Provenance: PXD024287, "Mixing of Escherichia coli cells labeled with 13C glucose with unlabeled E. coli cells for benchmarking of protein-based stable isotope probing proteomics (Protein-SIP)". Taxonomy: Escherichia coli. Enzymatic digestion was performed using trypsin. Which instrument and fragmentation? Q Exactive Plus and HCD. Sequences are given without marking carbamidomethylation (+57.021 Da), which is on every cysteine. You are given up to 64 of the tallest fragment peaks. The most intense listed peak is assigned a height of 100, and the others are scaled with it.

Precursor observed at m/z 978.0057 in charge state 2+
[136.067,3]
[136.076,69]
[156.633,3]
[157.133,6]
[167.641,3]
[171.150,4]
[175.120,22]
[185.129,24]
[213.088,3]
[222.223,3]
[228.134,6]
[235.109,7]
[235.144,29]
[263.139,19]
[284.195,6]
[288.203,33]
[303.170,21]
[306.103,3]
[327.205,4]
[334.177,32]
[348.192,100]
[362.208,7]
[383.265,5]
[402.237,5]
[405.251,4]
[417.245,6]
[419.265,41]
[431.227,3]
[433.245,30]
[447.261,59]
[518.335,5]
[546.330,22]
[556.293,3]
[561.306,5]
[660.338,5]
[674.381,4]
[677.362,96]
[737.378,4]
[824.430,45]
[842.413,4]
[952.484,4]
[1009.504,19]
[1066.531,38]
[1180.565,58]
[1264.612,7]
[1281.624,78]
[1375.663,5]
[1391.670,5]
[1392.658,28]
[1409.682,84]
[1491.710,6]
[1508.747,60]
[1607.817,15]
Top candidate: IAYVVQTNGGQFPYELR [near certain]
Modifications: none; Formula: C90H135N23O26; Backbone bonds with an ion: 14 of 16; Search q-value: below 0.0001; Species: Escherichia coli; Stretches of unproven order: I1-A2, P13-Y14
Peak identities:
136.076 imm. Y
157.133 a2
175.120 y1
185.129 b2
228.134 internal VQ
235.109 internal AY
235.144 internal YV-CO
263.139 internal YV
288.203 y2
327.205 internal VVQ
334.177 internal AYV
348.192 b3
362.208 internal YVV
417.245 y3
419.265 a4
433.245 internal AYVV
447.261 b4
518.335 a5
546.330 b5
660.338 y5-NH3
674.381 b6
677.362 y5
824.430 y6
952.484 y7
1009.504 y8
1066.531 y9
1180.565 y10
1281.624 y11
1391.670 y12-H2O
1392.658 y12-NH3
1409.682 y12
1491.710 y13-NH3
1508.747 y13
1607.817 y14